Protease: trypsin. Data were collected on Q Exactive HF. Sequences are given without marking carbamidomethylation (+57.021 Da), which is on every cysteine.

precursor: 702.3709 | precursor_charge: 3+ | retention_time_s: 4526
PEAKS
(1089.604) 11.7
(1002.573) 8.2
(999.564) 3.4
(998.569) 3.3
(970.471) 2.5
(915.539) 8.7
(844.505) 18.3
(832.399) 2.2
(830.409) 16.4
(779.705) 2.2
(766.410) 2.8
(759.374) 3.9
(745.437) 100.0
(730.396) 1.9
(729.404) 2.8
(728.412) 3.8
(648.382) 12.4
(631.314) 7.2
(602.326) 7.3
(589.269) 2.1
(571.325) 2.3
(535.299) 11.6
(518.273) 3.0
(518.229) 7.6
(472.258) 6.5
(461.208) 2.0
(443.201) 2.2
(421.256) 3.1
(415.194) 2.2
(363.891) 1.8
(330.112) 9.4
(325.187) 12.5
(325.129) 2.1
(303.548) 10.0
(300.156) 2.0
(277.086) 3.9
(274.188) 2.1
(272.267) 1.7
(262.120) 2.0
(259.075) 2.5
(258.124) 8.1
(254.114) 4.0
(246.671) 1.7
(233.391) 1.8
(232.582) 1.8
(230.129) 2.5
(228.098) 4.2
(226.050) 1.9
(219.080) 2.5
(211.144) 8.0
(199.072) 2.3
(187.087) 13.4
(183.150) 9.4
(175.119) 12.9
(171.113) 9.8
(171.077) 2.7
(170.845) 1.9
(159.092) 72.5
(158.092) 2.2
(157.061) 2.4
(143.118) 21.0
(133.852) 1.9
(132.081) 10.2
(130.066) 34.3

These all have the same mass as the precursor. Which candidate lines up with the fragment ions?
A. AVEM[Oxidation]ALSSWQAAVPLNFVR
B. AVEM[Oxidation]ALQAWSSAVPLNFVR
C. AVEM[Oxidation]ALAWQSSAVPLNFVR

B fits best. Matching b and y ions: 12 for A, 16 for B and 14 for C.

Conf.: 99%
Peaks accounted for:
143.118 a2
158.092 y1-NH3
159.092 imm. W
171.113 b2
175.119 y1
183.150 PL-CO internal
211.144 PL internal
219.080 M[Oxidation]A internal
230.129 AW-CO internal
258.124 AW internal
259.075 EM[Oxidation]-H2O internal
262.120 NF internal
274.188 y2
277.086 EM[Oxidation] internal
300.156 b3
325.187 PLN internal
421.256 y3
461.208 EM[Oxidation]AL internal
472.258 PLNF internal
518.229 b5
518.273 y4-NH3
535.299 y4
571.325 PLNFV internal
631.314 b6
648.382 y5
728.412 y6-NH3
745.437 y6
759.374 b7
766.410 b8-CH4SO
830.409 b8
844.505 y7
915.539 y8
1002.573 y9
1089.604 y10